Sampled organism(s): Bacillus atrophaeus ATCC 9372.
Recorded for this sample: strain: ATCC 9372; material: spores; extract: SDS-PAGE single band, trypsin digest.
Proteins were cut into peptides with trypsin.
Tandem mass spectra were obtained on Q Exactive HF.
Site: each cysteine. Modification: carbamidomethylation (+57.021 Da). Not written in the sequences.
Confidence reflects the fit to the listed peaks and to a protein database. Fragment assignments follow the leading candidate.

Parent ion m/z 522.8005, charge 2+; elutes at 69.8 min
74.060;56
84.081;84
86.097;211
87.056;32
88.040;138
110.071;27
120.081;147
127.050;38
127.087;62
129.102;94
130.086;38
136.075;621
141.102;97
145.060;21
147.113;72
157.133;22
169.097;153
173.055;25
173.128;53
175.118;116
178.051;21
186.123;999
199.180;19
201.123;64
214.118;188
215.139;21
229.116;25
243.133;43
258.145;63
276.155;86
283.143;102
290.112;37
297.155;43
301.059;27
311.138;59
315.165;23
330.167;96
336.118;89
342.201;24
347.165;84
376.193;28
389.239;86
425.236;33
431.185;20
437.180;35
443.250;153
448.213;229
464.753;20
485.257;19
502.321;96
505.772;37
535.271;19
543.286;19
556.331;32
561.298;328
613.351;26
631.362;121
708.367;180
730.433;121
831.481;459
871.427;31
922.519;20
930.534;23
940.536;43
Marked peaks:
y1 147.113
y2 276.155
y3 389.239
y4 502.321
y5 631.362
y6 730.433
y7 831.481
b2 214.118
b3 315.165
y1-H2O 129.102
y1-NH3 130.086
y2-H2O 258.145
y5-H2O 613.351
b3-H2O 297.155
a1 87.056
a2 186.123
int VT-CO 173.128
int VT 201.123
int EL-CO 215.139
int VE 229.116
int EL 243.133
int TVE 330.167
int VEL 342.201
int TVEL 443.250
int ELIE 485.257
imm. T 74.060
imm. K-NH3 84.081
imm. L/I 86.097
ID: NVTVELIEK - firm
Formula: C46H81N11O16
Mass error: +0.2 ppm
Matched intensity: 53%
Bonds covered: 7 of 8
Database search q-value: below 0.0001
From protein: DinB family protein (BATR1942_03850, A0ABN3Z924)
Taxon: Bacillus atrophaeus
Neutral mass: 1043.586 Da
Looks chimeric with: GDYFLTGDR, charge 2, m/z 522.24; its peaks: b2 173.055, y1 175.118, b3 336.118, y3 347.165, y4 448.213, y5 561.298, y6 708.367, y7 871.427